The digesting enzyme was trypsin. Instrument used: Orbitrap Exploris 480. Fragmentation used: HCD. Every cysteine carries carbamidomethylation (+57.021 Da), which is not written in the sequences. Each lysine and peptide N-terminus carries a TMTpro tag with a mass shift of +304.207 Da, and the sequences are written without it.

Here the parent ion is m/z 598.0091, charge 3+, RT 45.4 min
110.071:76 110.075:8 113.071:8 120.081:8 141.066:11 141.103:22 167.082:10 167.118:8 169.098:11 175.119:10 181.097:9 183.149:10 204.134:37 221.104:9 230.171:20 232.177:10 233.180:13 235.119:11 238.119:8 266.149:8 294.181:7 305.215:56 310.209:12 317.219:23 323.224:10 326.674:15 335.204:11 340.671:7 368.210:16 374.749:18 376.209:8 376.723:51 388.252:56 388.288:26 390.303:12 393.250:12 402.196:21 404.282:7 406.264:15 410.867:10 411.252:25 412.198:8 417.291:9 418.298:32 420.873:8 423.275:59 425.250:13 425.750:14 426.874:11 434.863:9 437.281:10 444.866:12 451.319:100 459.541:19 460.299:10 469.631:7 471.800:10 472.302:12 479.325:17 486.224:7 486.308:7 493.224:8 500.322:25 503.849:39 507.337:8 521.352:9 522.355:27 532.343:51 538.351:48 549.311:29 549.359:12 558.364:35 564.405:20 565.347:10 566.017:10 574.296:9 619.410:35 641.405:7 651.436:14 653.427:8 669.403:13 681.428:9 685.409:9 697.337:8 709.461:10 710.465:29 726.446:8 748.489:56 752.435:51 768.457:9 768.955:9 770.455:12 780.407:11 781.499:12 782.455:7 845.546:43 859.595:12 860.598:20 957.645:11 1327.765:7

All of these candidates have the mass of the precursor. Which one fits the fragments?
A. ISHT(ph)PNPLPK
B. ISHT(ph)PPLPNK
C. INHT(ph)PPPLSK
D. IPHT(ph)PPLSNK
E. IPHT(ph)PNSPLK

C, namely INHT(ph)PPPLSK. Tally of matched b and y ions: 3 for A, 4 for B, 12 for C, 2 for D and 5 for E.

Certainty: 0.99
Identified fragments: 451.32 [y1]; 110.07 [H immonium]; 423.28 [y5 2+]; 748.49 [y4]; 305.22 [whole tag]; 376.72 [b4-H3PO4 2+]; 532.34 [b2]; 752.44 [b4-H3PO4]; 538.35 [y2]; 845.55 [y5]; 418.30 [b1]; 317.22 [y3-H2O 2+]; 374.75 [y4 2+]; 651.44 [y3]; 669.40 [b3]; 425.25 [b5-H3PO4 2+]; 472.30 [y6 2+ M+1]; 390.30 [a1]; 335.20 [b3 2+]; 471.80 [y6 2+]; 565.35 [prec-H3PO4 3+]; 641.41 [a3]